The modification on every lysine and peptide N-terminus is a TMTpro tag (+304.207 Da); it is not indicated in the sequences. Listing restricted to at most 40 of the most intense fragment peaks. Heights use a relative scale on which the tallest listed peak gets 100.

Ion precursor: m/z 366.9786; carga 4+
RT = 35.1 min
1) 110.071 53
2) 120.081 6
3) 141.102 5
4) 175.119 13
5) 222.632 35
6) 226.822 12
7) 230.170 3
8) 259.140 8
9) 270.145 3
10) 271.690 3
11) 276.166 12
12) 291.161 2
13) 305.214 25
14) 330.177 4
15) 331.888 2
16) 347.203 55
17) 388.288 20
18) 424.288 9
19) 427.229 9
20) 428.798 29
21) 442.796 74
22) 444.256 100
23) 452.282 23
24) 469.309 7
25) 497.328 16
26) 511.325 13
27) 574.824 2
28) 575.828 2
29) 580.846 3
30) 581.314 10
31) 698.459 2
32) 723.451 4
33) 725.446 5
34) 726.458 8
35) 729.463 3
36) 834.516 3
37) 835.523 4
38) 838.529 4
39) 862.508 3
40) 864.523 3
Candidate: FKHPATR
Assignment confidence: 99%
Other candidates: none
Molecular formula: C55[13C]14H111N15[15N]4O15 | Theoretical neutral mass: 1463.8858 Da | Backbone bonds with an ion: 6 of 6 | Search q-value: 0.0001 | Neutral mass: 1463.885 Da | Order taken from the database: none
Identified fragments:
175.119 y1
276.166 y2
347.203 y3
444.256 y4
222.632 y4++
581.314 y5
291.161 y5++
452.282 b1
442.796 b2++
511.325 b3++
259.140 y2-NH3
330.177 y3-NH3
427.229 y4-NH3
424.288 a1
270.145 int PAT
110.071 imm(H)
120.081 imm(F)
305.214 cleaved tag

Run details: Protease: trypsin. Measurements were performed with Orbitrap Fusion Lumos as the instrument.